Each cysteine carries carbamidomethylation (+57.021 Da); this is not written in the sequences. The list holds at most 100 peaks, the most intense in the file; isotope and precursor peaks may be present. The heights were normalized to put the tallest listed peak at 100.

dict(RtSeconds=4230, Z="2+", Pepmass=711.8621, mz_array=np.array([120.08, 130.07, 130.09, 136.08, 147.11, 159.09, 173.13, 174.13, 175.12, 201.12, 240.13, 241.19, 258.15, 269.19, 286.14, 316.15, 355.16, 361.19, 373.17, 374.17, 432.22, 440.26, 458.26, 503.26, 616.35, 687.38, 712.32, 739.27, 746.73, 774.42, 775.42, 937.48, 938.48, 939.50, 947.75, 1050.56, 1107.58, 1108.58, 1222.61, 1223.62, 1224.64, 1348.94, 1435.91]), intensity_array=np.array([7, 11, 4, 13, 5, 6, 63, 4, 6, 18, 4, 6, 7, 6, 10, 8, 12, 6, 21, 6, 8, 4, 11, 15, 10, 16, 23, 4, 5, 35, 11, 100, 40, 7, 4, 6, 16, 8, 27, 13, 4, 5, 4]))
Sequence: SIDGIYSALAAGER
Assignment confidence: confident
Elemental formula: C61H99N17O22; Calculated mass: 1421.7151 Da; Precursor error: -3.8 ppm; Share of listed intensity explained: 79%; Bonds covered: 11 of 13; Observed mass: 1421.710 Da; Order not fixed by the main ion series: S1-I2, G12-E13
Fragment matches:
- y9, 937.48
- a2, 173.13
- y9 isotope, 938.48
- y8, 774.42
- y12, 1222.61
- b4, 373.17
- b2, 201.12
- y7, 687.38
- y11, 1107.58
- y5, 503.26
- immonium Y, 136.08
- y12 isotope, 1223.62
- b4-H2O, 355.16
- y8 isotope, 775.42
- y6, 616.35
- internal-IDG, 286.14
- y4, 432.22
- y11 isotope, 1108.58
- b3, 316.15
- y1, 175.12
- y10, 1050.56
- y3, 361.19
- b4 isotope, 374.17
- a2 isotope, 174.13

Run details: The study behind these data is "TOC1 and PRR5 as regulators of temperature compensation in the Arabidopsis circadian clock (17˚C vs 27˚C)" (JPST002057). This sample is of Arabidopsis thaliana origin. The enzyme used for digestion was trypsin. How were the spectra acquired? On Orbitrap Exploris 480, using HCD.